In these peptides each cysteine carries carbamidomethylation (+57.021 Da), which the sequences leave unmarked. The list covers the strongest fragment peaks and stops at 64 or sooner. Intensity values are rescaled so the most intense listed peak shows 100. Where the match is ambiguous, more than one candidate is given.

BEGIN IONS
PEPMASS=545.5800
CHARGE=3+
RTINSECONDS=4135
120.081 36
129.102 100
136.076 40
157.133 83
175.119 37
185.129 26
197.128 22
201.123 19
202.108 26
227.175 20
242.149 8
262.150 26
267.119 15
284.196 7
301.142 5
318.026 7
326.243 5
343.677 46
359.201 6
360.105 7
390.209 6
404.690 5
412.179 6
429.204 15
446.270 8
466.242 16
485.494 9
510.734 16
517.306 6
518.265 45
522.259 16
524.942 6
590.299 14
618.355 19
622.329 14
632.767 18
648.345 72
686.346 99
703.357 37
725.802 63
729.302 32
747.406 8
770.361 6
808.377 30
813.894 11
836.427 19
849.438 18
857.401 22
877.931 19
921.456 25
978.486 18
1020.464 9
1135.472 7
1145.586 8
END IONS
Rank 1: AIADEDYKMEMYR
Estimated confidence: 0.99
Elemental formula: C70H107N17O24S2 | Mass error: +4.0 ppm | Bond coverage: 6 of 12 | Source protein: Ubiquitin carboxyl-terminal hydrolase ubh-4 (ubh-4, Q09444) | Precursor neutral mass: 1633.718 Da | Stretches of unproven order: A1-I2, A3-D4, E5-D6, M9-Y12
Peak labels:
imm Y	136.076
a2+	157.133
y1+	175.119
b2+	185.129
internal DED	360.105
y6++	429.204
y7++	510.734
y9++	632.767
y11++	725.802
y5+	729.302
y6+	857.401
y7+	1020.464

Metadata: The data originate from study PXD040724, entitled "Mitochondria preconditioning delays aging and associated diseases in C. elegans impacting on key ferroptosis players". The biological material was derived from Caenorhabditis elegans. The sample: material: whole worms; extract: tryptic digest of worm lysate. Peptides were generated by digestion with trypsin. Instrument of acquisition: Q Exactive.